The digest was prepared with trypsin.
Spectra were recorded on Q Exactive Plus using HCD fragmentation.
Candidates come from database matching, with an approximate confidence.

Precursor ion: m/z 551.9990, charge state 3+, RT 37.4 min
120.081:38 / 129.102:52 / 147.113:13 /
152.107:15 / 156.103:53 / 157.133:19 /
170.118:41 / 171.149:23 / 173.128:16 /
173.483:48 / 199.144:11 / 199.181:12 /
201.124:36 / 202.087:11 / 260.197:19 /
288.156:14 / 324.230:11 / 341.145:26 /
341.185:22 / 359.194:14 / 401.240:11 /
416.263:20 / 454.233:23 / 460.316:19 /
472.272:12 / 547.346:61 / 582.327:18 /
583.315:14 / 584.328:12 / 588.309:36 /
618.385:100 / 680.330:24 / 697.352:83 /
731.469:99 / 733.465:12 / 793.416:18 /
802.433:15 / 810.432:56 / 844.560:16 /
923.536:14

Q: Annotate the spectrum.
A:
  129.102 y(1)-H2O
  147.113 y(1)
  201.124 a(2)
  260.197 y(2)
  288.156 internal SK(+72.02)
  341.145 internal PEN
  341.185 internal ASK(+72.02)-H2O
  359.194 internal ASK(+72.02)
  401.240 internal SK(+72.02)L
  454.233 internal PENL
  460.316 y(3)
  547.346 y(4)
  583.315 b(5)
  618.385 y(5)
  680.330 b(6)-NH3
  697.352 b(6)
  731.469 y(6)
  793.416 b(7)-NH3
  810.432 b(7)
  844.560 y(7)
  923.536 b(8)

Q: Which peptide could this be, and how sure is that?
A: DLKPENLLLASK(+72.02)LK
Probability correct: 90%

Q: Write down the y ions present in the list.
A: y1, y2, y3, y4, y5, y6 and y7.

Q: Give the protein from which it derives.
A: Calcium/calmodulin-dependent protein kinase type II subunit alpha (Camk2a, P11798), residues 135 to 148.